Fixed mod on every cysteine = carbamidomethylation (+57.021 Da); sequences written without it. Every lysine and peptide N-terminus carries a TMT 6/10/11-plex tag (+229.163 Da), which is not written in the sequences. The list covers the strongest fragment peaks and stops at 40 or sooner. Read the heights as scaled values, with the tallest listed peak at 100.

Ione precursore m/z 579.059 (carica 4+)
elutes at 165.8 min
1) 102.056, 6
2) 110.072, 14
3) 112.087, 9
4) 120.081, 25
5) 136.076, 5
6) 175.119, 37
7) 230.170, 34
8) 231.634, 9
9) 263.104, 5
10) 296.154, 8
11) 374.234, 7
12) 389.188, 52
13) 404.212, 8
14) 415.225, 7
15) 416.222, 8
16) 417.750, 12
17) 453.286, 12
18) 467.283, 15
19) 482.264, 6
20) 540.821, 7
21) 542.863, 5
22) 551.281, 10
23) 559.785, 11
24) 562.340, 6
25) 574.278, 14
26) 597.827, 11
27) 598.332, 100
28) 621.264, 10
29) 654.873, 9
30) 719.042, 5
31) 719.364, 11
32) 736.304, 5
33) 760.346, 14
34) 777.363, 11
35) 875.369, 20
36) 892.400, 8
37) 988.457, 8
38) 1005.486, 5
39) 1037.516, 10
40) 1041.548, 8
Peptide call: CKSVFDILDGEEMRR
Estimated probability: 99%
Modified residues: only the fixed ones
Theoretical neutral mass: 2312.2023 Da
Cleavages seen: 11 of 14
Order not fixed by the main ion series: C1-K2, G10-E11, M13-R14
Peak identities: {"Imm-E": 102.056, "Imm-R-NH3": 112.087, "Imm-F": 120.081, "y1": 175.119, "whole tag": 230.170, "y3^2": 231.634, "FD internal": 263.104, "y4^2": 296.154, "b2^2": 374.234, "y6^2": 389.188, "b3^2": 417.750, "b4^2": 467.283, "b5^2": 540.821, "y9^2": 559.785, "y4-NH3": 574.278, "b6^2": 598.332, "b7^2": 654.873, "y6-NH3": 760.346, "y6": 777.363, "y7-NH3": 875.369, "y7": 892.400, "y8-NH3": 988.457, "y8": 1005.486}

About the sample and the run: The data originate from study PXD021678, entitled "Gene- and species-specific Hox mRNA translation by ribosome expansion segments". organism=Mus musculus. The study asks how a stem-loop in the 5' UTR of mouse Hoxa9 mRNA recruits ribosomes through rRNA expansion segment ES9S. RNA-protein complexes were pulled down with 4xS1m-aptamer fusion RNAs (Hoxa9 elements P3 and P4 in C3H/10T1/2 cell lysate; Hoxa9 IRES180 and an unrelated viral IRES in E11.5 embryo lysate) against an aptamer-only control, and quantified by TMT 6plex. Sample conditions: strain: C3H/10T1/2; material: cell lysate; extract: 4xS1m aptamer RNA pulldown, RNase A eluate. Digested with trypsin. Peptides were fragmented with HCD and the spectra were recorded on LTQ Orbitrap Elite.